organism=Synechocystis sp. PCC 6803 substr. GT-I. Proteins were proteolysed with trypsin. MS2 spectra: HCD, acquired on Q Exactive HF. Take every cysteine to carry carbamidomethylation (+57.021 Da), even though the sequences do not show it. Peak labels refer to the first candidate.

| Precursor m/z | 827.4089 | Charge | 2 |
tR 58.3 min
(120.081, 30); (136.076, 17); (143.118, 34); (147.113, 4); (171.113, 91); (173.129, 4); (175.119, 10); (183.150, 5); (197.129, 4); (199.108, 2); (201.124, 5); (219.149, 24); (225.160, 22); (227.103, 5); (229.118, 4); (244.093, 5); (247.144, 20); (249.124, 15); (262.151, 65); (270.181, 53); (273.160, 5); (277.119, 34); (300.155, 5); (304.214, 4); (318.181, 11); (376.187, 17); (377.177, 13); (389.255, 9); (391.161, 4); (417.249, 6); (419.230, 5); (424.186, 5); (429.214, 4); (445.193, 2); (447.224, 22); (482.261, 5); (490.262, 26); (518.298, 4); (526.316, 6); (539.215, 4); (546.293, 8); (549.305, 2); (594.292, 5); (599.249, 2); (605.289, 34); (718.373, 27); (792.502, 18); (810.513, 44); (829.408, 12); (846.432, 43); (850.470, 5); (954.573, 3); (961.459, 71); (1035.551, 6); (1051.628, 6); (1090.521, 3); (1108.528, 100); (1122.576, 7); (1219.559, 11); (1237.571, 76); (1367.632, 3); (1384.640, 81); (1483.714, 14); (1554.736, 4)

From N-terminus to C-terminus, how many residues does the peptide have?
Peptide length = 14 residues.

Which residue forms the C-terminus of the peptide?
Arginine (R)

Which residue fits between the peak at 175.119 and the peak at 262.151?
The residue matching the gap of 87.032 is serine (S), residue mass 87.032.

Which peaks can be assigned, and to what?
- y1, 175.119
- y2, 262.151
- y3, 377.177
- y4, 490.262
- y5, 605.289
- y6, 718.373
- y7, 846.432
- y8, 961.459
- y9, 1108.528
- y10, 1237.571
- y11, 1384.640
- y12, 1483.714
- y13, 1554.736
- b2, 171.113
- b3, 270.181
- b4, 417.249
- b5, 546.293
- y7-NH3, 829.408
- y9-H2O, 1090.521
- y10-H2O, 1219.559
- a2, 143.118
- a4, 389.255
- a5, 518.298
- internal LD-CO, 201.124
- internal VF-CO, 219.149
- internal LD, 229.118
- internal DQ, 244.093
- internal VF, 247.144
- internal FE-CO, 249.124
- internal FE, 277.119
- internal AVF, 318.181
- internal VFE, 376.187
- internal FDQ, 391.161
- internal FEF, 424.186
- internal AVFE, 447.224
- internal FEFD, 539.215
- immonium F, 120.081

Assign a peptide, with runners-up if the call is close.
* VAVFEFDQLDLDSR	99%

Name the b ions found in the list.
b2, b3, b4 and b5.

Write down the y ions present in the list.
y1, y2, y3, y4, y5, y6, y7, y8, y9, y10, y11, y12 and y13.